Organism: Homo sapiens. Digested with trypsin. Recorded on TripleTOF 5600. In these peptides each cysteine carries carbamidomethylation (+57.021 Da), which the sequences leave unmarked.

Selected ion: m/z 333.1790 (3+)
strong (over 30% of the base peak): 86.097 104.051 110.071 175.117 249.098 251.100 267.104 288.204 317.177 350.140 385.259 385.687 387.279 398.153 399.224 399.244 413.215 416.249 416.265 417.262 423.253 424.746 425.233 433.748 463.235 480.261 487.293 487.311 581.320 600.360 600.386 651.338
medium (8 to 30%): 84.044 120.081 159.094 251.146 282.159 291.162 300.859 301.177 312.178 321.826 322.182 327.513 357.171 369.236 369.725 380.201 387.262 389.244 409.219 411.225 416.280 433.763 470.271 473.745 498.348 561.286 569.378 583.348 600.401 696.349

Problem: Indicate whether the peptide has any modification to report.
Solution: No, none to report.

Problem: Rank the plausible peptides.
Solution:
1. MEHLAQLR | confident, 99%

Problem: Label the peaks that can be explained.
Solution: 84.044 [immonium E-H2O], 86.097 [immonium L/I], 104.051 [immonium M], 110.071 [immonium H], 175.117 [y1], 288.204 [y2], 398.153 [b3], 416.265 [y3], 424.746 [y7-H2O 2+], 425.233 [y7-NH3 2+], 433.748 [y7 2+], 470.271 [y4-NH3], 600.386 [y5]